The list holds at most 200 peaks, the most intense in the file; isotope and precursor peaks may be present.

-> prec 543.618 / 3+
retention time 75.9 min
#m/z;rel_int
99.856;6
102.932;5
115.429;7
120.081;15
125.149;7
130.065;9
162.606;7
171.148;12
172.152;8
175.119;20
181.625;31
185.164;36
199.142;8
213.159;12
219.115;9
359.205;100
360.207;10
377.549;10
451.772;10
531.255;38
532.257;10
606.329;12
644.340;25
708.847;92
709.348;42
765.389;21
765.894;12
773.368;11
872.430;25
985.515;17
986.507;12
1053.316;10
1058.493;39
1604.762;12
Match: VISDRDWLLGDPSR [almost certain]
Chemical formula: C71H113N21O23; Bond coverage: 7 of 13; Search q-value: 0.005
Peak assignments:
359.21: y3
708.85: y12²⁺
709.35: y12²⁺ isotope
531.26: y5
185.16: a2
644.34: y6
872.43: b7
765.39: y13²⁺
175.12: y1
985.52: b8
765.89: y13²⁺ isotope
213.16: b2
532.26: y5 isotope
360.21: y3 isotope

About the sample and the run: This sample is of Arabidopsis thaliana origin. Immunoprecipitation of tagged DCS proteins, on-bead Lys-C/trypsin digestion, StageTip cleanup; Easy-nLC 1200 with a 35 cm C18 column, 75 min gradient; Orbitrap Eclipse DDA with HCD fragmentation and ion-trap MS2. Recorded for this sample: genotype: DCS1 overexpression (YFP tag); treatment: immunoprecipitation bait DCS1 (YFP tag). Digest: trypsin. Dissociation method: HCD.